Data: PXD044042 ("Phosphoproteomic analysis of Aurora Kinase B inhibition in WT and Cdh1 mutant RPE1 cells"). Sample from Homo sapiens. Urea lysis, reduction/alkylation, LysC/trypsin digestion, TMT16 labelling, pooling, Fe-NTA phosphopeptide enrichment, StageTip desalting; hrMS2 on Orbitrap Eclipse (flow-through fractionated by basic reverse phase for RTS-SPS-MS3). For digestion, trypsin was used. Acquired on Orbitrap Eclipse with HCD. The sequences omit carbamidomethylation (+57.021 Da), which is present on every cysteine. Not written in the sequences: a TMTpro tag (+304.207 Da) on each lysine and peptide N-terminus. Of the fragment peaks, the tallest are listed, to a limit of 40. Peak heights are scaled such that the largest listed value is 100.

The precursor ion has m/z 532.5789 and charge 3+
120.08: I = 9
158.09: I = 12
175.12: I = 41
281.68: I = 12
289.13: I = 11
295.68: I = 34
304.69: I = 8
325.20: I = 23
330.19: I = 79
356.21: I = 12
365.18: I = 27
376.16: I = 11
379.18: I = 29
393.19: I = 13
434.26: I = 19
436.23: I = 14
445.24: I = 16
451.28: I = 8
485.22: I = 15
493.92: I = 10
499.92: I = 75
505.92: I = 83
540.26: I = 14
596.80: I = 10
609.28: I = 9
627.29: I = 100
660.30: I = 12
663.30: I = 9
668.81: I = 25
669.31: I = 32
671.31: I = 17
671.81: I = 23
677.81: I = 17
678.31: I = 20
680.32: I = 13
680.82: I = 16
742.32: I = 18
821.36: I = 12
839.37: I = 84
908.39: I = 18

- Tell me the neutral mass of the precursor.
  M = (m/z − 1.00728) × 3 = 1594.715 Da.

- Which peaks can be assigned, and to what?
  imm F at 120.08 | y1-NH3+ at 158.09 | y1+ at 175.12 | y2-NH3+ at 289.13 | b2++ at 295.68 | b3-H3PO4++ at 330.19 | y3-NH3+ at 376.16 | b3++ at 379.18 | y3+ at 393.19 | b1+ at 434.26 | b5-H3PO4++ at 436.23 | b5++ at 485.22 | precursor-H3PO4+++ at 499.92 | y4+ at 540.26 | b8-H3PO4++ at 596.80 | y5-H2O+ at 609.28 | y5+ at 627.29 | y6+ at 742.32 | y7-H2O+ at 821.36 | y7+ at 839.37 | y8-H3PO4+ at 908.39

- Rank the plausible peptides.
  ERS[+79.9663]PDSFSMR
Probability: 0.99
Not ruled out: n/a

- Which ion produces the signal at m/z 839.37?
  At m/z 839.37: y7+, corresponding to the last 7 residues (PDSFSMR), charge 1+.

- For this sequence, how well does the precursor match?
  The calculated value is m/z 532.5785, and the resulting error is +0.8 ppm.

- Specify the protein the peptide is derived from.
  X-linked retinitis pigmentosa GTPase regulator (RPGR, Q92834), residues 416 to 425.

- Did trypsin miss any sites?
  Cleavage did not occur after R2; the total is 1.